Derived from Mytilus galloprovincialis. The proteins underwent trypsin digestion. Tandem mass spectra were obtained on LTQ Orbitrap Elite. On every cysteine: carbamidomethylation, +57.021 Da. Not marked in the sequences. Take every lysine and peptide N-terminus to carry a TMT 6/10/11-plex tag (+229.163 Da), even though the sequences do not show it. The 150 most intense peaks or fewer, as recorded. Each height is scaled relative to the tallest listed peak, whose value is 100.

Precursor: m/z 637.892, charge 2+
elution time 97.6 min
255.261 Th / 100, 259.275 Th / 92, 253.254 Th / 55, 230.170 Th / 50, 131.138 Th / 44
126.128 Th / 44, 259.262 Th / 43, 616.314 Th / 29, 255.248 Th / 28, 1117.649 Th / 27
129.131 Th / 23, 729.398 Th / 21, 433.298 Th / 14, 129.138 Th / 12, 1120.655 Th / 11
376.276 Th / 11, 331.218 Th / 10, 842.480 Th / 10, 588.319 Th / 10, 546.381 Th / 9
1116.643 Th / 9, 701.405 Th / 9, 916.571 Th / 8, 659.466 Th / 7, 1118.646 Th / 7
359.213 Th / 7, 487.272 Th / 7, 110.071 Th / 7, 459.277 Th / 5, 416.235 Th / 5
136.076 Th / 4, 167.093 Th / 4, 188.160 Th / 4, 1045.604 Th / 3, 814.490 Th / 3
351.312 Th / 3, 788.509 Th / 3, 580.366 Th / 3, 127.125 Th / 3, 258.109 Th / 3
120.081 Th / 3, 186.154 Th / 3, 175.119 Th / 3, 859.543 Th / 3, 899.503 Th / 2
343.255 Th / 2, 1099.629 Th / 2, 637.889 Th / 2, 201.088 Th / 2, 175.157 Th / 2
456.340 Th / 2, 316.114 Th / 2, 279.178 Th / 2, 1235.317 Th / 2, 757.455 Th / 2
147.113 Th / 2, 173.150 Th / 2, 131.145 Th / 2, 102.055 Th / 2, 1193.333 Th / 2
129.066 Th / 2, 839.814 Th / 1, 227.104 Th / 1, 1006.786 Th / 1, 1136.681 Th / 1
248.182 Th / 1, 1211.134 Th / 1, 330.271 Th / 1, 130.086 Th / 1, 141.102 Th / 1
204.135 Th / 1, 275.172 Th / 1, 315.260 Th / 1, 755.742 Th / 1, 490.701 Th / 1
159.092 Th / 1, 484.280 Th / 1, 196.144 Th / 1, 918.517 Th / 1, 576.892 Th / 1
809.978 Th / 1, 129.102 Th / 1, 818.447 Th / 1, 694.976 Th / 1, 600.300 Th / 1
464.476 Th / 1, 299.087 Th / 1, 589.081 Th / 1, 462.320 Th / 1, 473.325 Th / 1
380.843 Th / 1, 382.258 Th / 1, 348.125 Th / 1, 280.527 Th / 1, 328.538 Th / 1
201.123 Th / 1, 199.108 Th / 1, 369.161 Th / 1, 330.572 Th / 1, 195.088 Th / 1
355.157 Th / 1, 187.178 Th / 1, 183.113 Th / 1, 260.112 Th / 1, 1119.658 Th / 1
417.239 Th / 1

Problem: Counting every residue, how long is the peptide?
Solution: It contains 8 residues.

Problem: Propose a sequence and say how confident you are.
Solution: EGAELLGK
Reliability: 0.99
Competing matches: none close

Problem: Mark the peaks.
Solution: 102.055 immonium E | 126.128 reporter | 127.125 reporter | 129.131 reporter | 129.138 reporter | 131.138 reporter | 131.145 reporter | 230.170 cleaved tag | 258.109 int GAE | 331.218 a1+ | 359.213 b1+ | 376.276 y1+ | 416.235 b2+ | 417.239 b2+ isotope | 433.298 y2+ | 459.277 a3+ | 487.272 b3+ | 546.381 y3+ | 588.319 a4+ | 616.314 b4+ | 637.889 p++ | 659.466 y4+ | 701.405 a5+ | 729.398 b5+ | 788.509 y5+ | 814.490 a6+ | 842.480 b6+ | 859.543 y6+ | 899.503 b7+ | 916.571 y7+